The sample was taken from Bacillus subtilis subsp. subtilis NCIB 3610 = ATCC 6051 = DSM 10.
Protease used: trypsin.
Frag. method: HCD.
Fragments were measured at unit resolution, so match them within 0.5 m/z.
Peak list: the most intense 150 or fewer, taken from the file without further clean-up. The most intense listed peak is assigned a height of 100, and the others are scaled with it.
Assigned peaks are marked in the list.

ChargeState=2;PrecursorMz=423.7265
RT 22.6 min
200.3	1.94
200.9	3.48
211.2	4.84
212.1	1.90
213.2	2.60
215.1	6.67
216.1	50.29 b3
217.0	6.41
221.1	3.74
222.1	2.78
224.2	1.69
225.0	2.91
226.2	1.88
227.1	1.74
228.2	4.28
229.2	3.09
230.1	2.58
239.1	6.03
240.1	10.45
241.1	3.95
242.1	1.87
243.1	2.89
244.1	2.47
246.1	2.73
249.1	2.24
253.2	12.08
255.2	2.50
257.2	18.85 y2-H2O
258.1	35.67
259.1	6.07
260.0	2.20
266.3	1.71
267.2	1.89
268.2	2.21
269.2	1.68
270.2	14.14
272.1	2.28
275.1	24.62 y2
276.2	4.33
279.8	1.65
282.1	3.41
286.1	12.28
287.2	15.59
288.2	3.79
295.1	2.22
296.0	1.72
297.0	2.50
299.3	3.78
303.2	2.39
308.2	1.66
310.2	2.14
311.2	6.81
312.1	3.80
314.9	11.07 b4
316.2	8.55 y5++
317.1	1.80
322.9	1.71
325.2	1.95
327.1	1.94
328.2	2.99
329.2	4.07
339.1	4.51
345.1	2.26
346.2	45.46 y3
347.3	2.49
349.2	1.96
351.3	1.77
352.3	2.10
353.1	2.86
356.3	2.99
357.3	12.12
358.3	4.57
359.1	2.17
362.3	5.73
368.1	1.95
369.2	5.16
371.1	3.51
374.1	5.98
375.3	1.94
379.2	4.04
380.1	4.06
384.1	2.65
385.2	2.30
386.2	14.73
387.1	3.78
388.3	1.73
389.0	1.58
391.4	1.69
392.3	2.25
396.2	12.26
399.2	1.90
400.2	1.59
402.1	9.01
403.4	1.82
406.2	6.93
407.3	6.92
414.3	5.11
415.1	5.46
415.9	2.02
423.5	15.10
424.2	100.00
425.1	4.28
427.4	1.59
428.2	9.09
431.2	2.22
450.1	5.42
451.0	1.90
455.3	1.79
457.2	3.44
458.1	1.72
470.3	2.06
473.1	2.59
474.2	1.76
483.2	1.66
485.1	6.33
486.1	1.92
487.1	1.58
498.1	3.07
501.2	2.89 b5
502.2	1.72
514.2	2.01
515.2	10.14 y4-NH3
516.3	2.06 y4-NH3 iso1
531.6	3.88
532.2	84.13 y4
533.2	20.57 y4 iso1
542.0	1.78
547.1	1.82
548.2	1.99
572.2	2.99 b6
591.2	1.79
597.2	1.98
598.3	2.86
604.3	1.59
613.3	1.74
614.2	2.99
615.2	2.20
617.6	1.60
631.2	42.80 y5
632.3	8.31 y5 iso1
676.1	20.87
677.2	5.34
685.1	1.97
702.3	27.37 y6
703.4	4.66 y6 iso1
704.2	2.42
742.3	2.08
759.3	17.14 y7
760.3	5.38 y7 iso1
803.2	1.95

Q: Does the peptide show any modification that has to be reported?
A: No, none to report.

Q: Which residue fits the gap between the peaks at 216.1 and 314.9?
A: Here the gap is 98.8, a match for valine (V) with its residue mass of 99.1.

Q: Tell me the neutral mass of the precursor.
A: The m/z less the proton mass (1.00728), all multiplied by 2, is 845.438 Da.

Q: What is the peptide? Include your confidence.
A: SGAVWAQK (99%)

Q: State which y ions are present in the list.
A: y2, y3, y4, y5, y6 and y7.

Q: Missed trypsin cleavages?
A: No site was missed.

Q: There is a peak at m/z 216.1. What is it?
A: Ion b3 is the peak at m/z 216.1: the first 3 residues (SGA), charge 1+.